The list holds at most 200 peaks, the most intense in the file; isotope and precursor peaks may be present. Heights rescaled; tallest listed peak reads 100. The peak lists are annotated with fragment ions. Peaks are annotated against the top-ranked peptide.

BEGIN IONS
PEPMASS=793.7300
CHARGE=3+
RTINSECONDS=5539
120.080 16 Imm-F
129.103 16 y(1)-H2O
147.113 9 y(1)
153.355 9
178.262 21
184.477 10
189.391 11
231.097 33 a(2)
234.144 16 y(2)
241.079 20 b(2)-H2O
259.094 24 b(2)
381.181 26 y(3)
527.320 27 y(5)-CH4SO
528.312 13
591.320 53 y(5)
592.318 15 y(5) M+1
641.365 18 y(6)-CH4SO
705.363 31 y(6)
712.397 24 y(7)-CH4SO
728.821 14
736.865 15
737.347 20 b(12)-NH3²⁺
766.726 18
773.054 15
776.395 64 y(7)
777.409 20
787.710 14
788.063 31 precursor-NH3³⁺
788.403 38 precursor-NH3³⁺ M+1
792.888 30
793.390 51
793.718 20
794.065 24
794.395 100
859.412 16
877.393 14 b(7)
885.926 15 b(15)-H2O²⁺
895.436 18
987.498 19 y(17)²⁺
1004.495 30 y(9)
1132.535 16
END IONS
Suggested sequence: EEFDDKLKELQDIANPIM[+15.9949]SK (prob. 99%)
PTMs: oxidation on M18; Theoretical neutral mass: 2378.1675 Da; Precursor error: +0.3 ppm; Matched intensity: 56%; Bond coverage: 10 of 19; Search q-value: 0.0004

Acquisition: Experimental condition: organism: Saccharomyces cerevisiae. Proteolysis: trypsin. MS/MS fragmentation: HCD.